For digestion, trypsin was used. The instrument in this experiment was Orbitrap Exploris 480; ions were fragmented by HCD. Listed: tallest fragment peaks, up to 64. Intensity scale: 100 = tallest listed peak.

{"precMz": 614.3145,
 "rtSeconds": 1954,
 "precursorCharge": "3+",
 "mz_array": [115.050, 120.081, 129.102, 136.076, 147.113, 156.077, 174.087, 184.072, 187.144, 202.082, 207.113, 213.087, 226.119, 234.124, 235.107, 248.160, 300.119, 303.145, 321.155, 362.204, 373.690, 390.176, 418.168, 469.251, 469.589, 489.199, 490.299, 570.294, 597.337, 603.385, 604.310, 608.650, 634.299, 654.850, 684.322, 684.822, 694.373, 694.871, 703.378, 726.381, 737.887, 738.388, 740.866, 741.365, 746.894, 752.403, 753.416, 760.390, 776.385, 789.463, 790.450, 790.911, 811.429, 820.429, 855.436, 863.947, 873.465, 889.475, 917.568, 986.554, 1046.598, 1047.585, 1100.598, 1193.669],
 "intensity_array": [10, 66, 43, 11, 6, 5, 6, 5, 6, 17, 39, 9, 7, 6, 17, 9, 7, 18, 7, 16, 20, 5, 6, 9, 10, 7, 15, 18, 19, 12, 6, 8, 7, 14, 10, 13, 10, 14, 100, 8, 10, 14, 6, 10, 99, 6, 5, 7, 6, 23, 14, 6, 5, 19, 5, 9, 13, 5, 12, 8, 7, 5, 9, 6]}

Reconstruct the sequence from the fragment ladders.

Taking the precursor at m/z 614.3145 with its charge of 3+, we get a neutral mass of 1839.922 Da.

Take water plus a proton (19.018) as the start and read the y series from the C-terminus:
y1 147.113: +128.095 = K
y2 248.160: +101.047 = T
y3 362.204: +114.044 = N
y4 490.299: +128.095 = K
y5 603.385: +113.086 = L/I
y6 789.463: +186.078 = W
y8 1046.598: +257.135 = a gap that fits A + W, or E + K, or R + T (order open)
y9 1193.669: +147.071 = F
The whole peptide (MH+) lies 647.26 above the last y ion, matching an unread stretch

b fragments, read from the N-terminus, starting with one proton (1.007):
b? 115.050: +114.043 = maybe N, or G + G
b? 202.082: +87.032 = S

Between the cleavages of b 202.082 and y 1193.669, by the precursor mass: 446.19 = an unread stretch

That gives <gap 114.043>S<gap 446.19>F<gap 257.135>WLKNTK; these steps do not settle the rest. I and L are not distinguished.

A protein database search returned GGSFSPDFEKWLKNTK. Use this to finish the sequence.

114.043 = GG (calculated 114.043)
446.19 = FSPD (calculated 446.180)
257.135 = EK (calculated 257.138)
Peptide mass: 1839.916 Da (calculated).

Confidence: 99%
Peak annotations: 115.050: b_2+; 120.081: imm(F); 129.102: y_1-H2O+; 147.113: y_1+; 174.087: a_3+; 184.072: b_3-H2O+; 202.082: b_3+; 207.113: int SF-CO; 213.087: int PD; 235.107: int SF; 248.160: y_2+; 300.119: int SPD; 362.204: y_3+; 418.168: b_5-H2O+; 489.199: int PDFE; 490.299: y_4+; 597.337: y_9++; 603.385: y_5+; 654.850: y_10++; 694.373: y_11-H2O++; 694.871: y_11-NH3++; 703.378: y_11++; 737.887: y_12-H2O++; 738.388: y_12-NH3++; 746.894: y_12++; 789.463: y_6+; 811.429: y_13-H2O++; 820.429: y_13++; 855.436: y_14-NH3++; 863.947: y_14++; 1046.598: y_8+; 1193.669: y_9+